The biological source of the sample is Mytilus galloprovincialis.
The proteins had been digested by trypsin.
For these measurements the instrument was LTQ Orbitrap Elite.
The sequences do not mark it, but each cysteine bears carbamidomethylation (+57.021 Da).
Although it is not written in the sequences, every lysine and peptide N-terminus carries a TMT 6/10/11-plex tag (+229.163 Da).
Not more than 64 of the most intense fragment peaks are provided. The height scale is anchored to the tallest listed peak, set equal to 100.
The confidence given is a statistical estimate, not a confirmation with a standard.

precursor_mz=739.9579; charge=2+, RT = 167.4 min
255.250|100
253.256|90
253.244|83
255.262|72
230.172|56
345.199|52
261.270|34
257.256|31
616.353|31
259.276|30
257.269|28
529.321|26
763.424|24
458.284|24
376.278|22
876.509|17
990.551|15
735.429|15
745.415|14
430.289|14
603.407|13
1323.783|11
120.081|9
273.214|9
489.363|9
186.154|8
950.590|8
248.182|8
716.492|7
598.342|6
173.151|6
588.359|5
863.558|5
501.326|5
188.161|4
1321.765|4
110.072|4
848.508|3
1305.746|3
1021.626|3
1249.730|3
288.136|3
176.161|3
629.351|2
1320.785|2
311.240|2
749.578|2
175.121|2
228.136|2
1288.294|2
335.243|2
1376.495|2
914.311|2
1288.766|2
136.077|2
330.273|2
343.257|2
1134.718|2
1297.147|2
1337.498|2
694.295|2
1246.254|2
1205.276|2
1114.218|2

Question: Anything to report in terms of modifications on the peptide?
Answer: No modifications to list.

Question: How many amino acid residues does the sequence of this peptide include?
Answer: It contains 9 residues.

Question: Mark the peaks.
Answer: 376.278 = y1+, 489.363 = y2+, 603.407 = y3+, 716.492 = y4+, 863.558 = y5+, 950.590 = y6+, 1021.626 = y7+, 1134.718 = y8+, 345.199 = b1+, 458.284 = b2+, 529.321 = b3+, 616.353 = b4+, 763.424 = b5+, 876.509 = b6+, 990.551 = b7+, 598.342 = b4-H2O+, 745.415 = b5-H2O+, 430.289 = a2+, 501.326 = a3+, 588.359 = a4+, 735.429 = a5+, 848.508 = a6+, 120.081 = imm F, 230.172 = intact tag

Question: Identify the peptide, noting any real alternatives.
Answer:
- DLASFLNLK, probability 99%

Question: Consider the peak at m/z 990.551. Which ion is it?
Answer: You are looking at b7+ at m/z 990.551, which corresponds to the first 7 residues (DLASFLN), charge 1+.